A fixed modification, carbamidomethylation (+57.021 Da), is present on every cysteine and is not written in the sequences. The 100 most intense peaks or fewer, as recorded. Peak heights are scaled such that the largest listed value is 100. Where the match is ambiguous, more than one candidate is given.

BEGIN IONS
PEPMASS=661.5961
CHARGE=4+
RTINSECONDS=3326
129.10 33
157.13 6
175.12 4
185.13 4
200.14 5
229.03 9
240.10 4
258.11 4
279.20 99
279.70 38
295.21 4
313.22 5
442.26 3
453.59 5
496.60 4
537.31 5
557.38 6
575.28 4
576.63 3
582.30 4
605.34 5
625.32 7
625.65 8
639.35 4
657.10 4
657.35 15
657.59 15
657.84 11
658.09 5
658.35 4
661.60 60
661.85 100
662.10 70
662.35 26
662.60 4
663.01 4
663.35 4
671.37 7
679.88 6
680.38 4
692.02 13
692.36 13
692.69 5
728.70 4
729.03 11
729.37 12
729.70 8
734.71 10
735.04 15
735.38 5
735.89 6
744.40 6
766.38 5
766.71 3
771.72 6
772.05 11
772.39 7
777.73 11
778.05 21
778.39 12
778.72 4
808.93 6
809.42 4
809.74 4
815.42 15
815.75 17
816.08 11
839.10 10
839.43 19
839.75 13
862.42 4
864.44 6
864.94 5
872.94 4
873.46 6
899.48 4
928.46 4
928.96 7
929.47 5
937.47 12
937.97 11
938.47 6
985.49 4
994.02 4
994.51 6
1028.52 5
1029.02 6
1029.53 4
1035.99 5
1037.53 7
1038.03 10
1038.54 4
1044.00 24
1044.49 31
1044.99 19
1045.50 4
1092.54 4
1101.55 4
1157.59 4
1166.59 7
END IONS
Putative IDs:
* KAIEQSIEQEEGLN(deam)RSSADLRIR, 95%
Mass error: -2.7 ppm
Matched intensity: 70%
Bonds covered: 14 of 22
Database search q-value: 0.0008
Species: Homo sapiens
Stretches of unproven order: G12-N14, R15-D19, L20-I22
Interpreted peaks: 661.85 (precursor++++ iso1); 279.20 (y4++); 662.10 (precursor++++ iso2); 661.60 (precursor++++); 279.70 (y4++ iso1); 662.35 (precursor++++ iso3); 1044.00 (b19++); 839.43 (y22+++ iso1); 815.75 (y21+++ iso1); 815.42 (y21+++); 657.35 (b6); 735.04 (y19+++ iso1); 692.02 (y18+++); 692.36 (y18+++ iso1); 937.47 (y16++); 937.97 (y16++ iso1); 777.73 (y20+++); 839.10 (y22+++); 734.71 (y19+++); 1038.03 (y18++ iso1); 625.65 (y16+++ iso1); 625.32 (y16+++); 1037.53 (y18++); 928.96 (y16-NH3++); 671.37 (y12-NH3++); 938.47 (y16++ iso2); 157.13 (internal AI-CO); 679.88 (y12++); 735.89 (y13-NH3++); 808.93 (y14++); 864.44 (y15-NH3++); 557.38 (y4); 994.51 (y17++ iso1); 744.40 (y13++); 692.69 (y18+++ iso2); 313.22 (b3); 453.59 (y12+++); 864.94 (y15-NH3++ iso1); 200.14 (b2); 1028.52 (y18-H2O++); 735.38 (y19+++ iso2); 537.31 (y9++); 175.12 (y1); 185.13 (internal AI); 258.11 (internal EQ); 680.38 (y12++ iso1); 928.46 (y16-H2O++); 657.10 (precursor-H2O++++); 872.94 (y15++); 582.30 (y15+++); 899.48 (b8); 240.10 (internal EQ-H2O); 1101.55 (y19++); 994.02 (y17++); 295.21 (b3-H2O); 1092.54 (y19-H2O++); 985.49 (y17-NH3++); 496.60 (y13+++); 639.35 (b6-H2O); 442.26 (b4)

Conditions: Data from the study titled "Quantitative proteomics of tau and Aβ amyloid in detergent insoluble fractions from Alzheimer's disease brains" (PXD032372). This one is from Homo sapiens. Sample conditions: material: frontal cortex; clinical group: Alzheimer's disease. Protease for the digest: Lys-N. Instrument and fragmentation method: Orbitrap Eclipse, HCD.